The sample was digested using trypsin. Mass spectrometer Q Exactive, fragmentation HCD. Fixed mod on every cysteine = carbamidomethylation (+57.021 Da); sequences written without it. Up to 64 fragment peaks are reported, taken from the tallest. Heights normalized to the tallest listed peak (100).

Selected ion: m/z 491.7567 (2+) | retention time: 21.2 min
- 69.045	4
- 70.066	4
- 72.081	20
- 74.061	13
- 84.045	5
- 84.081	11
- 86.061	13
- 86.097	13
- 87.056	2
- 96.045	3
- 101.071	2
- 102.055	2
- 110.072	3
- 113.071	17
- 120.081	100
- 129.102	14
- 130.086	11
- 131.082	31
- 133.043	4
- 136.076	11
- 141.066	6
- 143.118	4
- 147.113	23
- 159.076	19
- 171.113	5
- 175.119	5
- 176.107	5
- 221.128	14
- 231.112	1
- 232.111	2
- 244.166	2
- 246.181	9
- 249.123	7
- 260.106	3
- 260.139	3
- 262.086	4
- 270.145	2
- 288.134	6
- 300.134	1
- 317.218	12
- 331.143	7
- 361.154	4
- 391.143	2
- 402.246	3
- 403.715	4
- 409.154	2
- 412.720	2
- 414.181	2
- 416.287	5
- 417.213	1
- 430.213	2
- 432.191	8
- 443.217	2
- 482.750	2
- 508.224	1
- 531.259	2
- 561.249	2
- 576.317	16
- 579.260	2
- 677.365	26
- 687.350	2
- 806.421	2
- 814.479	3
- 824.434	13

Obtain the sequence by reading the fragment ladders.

The precursor ion at m/z 491.7567 carries charge 2+, so its neutral mass is 981.499 Da.

y series, C-terminal end first, starting from the mass of water plus a proton (19.018):
y1 147.113: +128.095 = K
y2 246.181: +99.068 = V
y3 317.218: +71.037 = A
y4 416.287: +99.069 = V
y5 576.317: +160.030 = C(+57.02)
y6 677.365: +101.048 = T
y7 824.434: +147.069 = F
MH+ minus the last y ion: 158.07 = possibly A + S, or G + T (order not shown)

The steps fix [gap 158.07]FTCVAVK, where a mass stands for residues that they leave open.

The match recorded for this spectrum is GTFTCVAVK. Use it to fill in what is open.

GT weighs 158.069, for the gap of 158.07.
Total: 981.495 Da calculated, 981.499 Da from the precursor.

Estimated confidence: very strong, 99%
Interpreted peaks:
120.081 imm F
131.082 a2
677.365 y6
147.113 y1
72.081 imm V
159.076 b2
576.317 y5
129.102 y1-H2O
221.128 internal-TF-CO
74.061 imm T
824.434 y7
317.218 y3
84.081 imm K-NH3
130.086 y1-NH3
246.181 y2
432.191 internal-TCVA
249.123 internal-TF
331.143 internal-CVA
141.066 b2-H2O
288.134 b3-H2O
416.287 y4
171.113 internal-VA
361.154 internal-TCV
133.043 imm C(cam)
143.118 internal-VA-CO
262.086 internal-TC
403.715 y7-H2O^2
260.106 internal-CV
412.720 y7^2
806.421 y7-H2O
391.143 internal-FTC-H2O
482.750 parent-H2O^2
409.154 internal-FTC
232.111 internal-CV-CO
430.213 internal-CVAV
508.224 internal-FTCV
231.112 internal-TF-H2O